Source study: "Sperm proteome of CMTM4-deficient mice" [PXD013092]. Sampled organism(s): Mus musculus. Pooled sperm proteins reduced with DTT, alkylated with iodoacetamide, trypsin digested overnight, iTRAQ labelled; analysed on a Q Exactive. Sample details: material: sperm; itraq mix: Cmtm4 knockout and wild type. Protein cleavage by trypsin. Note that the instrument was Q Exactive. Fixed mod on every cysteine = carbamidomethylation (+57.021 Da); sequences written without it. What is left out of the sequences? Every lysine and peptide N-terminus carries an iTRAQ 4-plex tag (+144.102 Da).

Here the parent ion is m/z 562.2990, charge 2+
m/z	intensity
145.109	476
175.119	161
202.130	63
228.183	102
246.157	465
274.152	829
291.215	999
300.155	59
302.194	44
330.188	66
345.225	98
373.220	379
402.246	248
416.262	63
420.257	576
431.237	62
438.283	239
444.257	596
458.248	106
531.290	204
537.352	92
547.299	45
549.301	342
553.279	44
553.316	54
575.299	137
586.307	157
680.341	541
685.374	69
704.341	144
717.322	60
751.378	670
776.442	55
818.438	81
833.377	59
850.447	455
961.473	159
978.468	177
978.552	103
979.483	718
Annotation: 291.22 [y1]; 420.26 [y2]; 549.30 [y3]; 680.34 [y4]; 751.38 [y5]; 850.45 [y6]; 274.15 [b1]; 373.22 [b2]; 444.26 [b3]; 575.30 [b4]; 704.34 [b5]; 833.38 [b6]; 402.25 [y2-H2O]; 531.29 [y3-H2O]; 246.16 [a1]; 345.23 [a2]; 416.26 [a3]; 547.30 [a4]; 145.11 [tag ion]
Match: EVAMEEK, 99%
Chemical formula: C42[13C]6H82N10[15N]2O16S
Mass error: +0.0 ppm
Bond coverage: 6 of 6
Source protein: Epididymal protein 13 (Eddm13, E9Q7F5)
Protein's organism: Mus musculus
Precursor neutral mass: 1122.583 Da
Order not fixed by the main ion series: none